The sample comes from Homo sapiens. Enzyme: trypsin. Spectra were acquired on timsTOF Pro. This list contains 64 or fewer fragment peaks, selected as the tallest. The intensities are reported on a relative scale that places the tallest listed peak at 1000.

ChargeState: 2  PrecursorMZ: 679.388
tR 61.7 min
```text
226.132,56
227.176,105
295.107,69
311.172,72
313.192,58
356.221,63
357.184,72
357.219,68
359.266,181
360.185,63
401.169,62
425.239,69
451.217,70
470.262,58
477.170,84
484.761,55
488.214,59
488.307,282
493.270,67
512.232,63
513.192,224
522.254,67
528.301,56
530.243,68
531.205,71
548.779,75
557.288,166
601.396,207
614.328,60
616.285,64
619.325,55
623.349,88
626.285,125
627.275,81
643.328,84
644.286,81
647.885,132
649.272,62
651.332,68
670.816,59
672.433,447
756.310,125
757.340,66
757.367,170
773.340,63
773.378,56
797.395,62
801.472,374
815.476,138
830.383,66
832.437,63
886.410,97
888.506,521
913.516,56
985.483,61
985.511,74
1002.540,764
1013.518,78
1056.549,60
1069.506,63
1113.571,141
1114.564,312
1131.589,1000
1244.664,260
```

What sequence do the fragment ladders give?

The neutral mass is 1356.761 Da for the 2+ precursor at m/z 679.388.

Start at 19.018 (water plus a proton) and follow the y series from the C-terminus:
y? 359.266: +340.248 = an unresolved gap
y? 488.307: +129.041 = E
y? 601.396: +113.089 = L/I
y? 672.433: +71.037 = A
y? 801.472: +129.039 = E
y? 888.506: +87.034 = S
y? 1002.540: +114.034 = N
y? 1131.589: +129.049 = E
y? 1244.664: +113.075 = L/I
From: last y ion; to: whole peptide (MH+); difference: 113.10 = L/I

In the b series, reading runs from the N-terminus and begins at a proton (1.007):
b2 227.176: +226.169 = a mass that would fit L/I + L/I
b3 356.221: +129.045 = E
b4 470.262: +114.041 = N
b5 557.288: +87.026 = S
b7 757.367: +200.079 = a gap, perhaps A + E

These steps get as far as LLENSEALE<340.248>, leaving the gaps open. L stands for leucine or isoleucine, which have the same mass.

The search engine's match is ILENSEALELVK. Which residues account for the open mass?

- LVK: calculated 340.247, observed 340.248
Whole peptide: calculated 1356.750 Da, measured 1356.761.

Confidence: firm
Fragment assignments: b2 (227.176), b3 (356.221), y3 (359.266), b4 (470.262), y4 (488.307), y9-NH3^2 (493.270), b5 (557.288), y5 (601.396), y11-NH3^2 (614.328), y6 (672.433), b7 (757.367), y7 (801.472), y8 (888.506), y9-NH3 (985.511), y9 (1002.540), y10-H2O (1113.571), y10-NH3 (1114.564), y10 (1131.589), y11 (1244.664)